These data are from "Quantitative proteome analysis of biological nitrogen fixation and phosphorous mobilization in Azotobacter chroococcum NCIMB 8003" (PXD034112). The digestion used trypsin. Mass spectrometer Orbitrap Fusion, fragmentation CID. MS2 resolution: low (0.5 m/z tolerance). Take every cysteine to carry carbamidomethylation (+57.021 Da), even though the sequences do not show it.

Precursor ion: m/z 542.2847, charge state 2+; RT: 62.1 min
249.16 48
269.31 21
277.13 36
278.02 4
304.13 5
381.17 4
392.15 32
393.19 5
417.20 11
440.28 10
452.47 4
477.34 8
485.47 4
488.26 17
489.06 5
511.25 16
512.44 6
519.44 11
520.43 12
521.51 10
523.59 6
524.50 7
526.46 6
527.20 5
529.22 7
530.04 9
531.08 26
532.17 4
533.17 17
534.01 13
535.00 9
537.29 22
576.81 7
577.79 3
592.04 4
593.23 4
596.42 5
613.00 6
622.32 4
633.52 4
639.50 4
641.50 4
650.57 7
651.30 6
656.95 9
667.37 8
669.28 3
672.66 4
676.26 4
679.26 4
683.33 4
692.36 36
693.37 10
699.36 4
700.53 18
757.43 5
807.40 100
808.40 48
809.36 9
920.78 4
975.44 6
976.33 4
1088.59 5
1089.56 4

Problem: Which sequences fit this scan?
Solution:
1. YLDFGALER (confidence 99%)

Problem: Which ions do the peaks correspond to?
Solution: a2 249.16; b2 277.13; y2 304.13; b3 392.15; b3+i 393.19; y3 417.20; y4 488.26; y4+i 489.06; a4 511.25; y5-H2O 527.20; prec-H2O²⁺ 533.17; b6 667.37; y6 692.36; y6+i 693.37; y7 807.40; y7+i 808.40

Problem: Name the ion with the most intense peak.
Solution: m/z 807.40 is due to y7, that is, the last 7 residues (DFGALER), charge 1+.

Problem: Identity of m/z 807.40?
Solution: Ion y7 is the peak at m/z 807.40: the last 7 residues (DFGALER), charge 1+.